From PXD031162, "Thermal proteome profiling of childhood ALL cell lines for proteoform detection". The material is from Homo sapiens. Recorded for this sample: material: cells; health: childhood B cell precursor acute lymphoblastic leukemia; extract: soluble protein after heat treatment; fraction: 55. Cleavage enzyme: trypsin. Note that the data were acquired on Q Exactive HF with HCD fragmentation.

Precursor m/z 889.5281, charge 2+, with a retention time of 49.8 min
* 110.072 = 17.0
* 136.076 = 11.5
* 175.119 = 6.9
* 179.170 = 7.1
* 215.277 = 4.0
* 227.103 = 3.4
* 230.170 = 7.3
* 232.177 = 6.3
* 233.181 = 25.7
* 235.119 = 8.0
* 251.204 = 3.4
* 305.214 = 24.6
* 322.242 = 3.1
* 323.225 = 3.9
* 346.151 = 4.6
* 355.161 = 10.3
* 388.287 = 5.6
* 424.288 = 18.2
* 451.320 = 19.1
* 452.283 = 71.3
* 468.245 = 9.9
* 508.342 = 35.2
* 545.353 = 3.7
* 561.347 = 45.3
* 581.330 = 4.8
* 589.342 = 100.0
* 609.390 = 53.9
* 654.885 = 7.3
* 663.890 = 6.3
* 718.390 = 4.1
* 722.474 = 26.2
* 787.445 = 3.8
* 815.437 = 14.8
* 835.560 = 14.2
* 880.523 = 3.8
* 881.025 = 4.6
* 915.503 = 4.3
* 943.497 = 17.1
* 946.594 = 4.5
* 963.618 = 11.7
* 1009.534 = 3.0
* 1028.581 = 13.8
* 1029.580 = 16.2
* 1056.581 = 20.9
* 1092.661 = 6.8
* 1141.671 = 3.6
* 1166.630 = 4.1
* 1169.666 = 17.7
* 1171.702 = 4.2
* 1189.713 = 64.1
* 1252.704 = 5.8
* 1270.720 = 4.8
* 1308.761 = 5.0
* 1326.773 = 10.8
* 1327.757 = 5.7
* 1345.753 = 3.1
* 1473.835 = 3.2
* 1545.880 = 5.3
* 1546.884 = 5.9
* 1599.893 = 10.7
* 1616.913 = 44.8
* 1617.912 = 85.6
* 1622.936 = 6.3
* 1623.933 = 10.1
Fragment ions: 451.320 = y1 +K(tmtpro) | 508.342 = y2 +G | 609.390 = y3 +T | 722.474 = y4 +I | 835.560 = y5 +L | 963.618 = y6 +Q | 1092.661 = y7 +E | 1189.713 = y8 +P | 1326.773 = y9 +H | 663.890 = y9++ | 452.283 = b1 +(tmtpro)-F | 589.342 = b2 +H | 815.437 = b4 +PE | 943.497 = b5 +Q | 1056.581 = b6 +L | 1169.666 = b7 +I | 1270.720 = b8 +T | 946.594 = y6-NH3 | 1171.702 = y8-H2O | 1308.761 = y9-H2O | 654.885 = y9-H2O++ | 1252.704 = b8-H2O | 424.288 = a1 | 561.347 = a2 | 787.445 = a4 | 915.503 = a5 | 1028.581 = a6 | 1141.671 = a7 | 880.523 = precursor-H2O++ | 227.103 = int PE | 235.119 = int HP | 355.161 = int PEQ | 468.245 = int PEQL | 581.330 = int PEQLI | 110.072 = immonium H | 305.214 = tag ion | 881.025 = precursor-H2O++ iso1 | 1029.580 = a6 iso1
Putative peptide: (tmtpro)-FHPEQLITGK(tmtpro)
ID confidence: 99%
Other possibilities: -
Modifications: a TMTpro tag on the N-terminus and a TMTpro tag on K10 | Calculated monoisotopic mass: 1777.0384 Da | Error: +1.9 ppm | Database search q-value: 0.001 | Measured neutral mass: 1777.042 Da | Termini: one end was not made by the enzyme | Order not fixed by the main ion series: none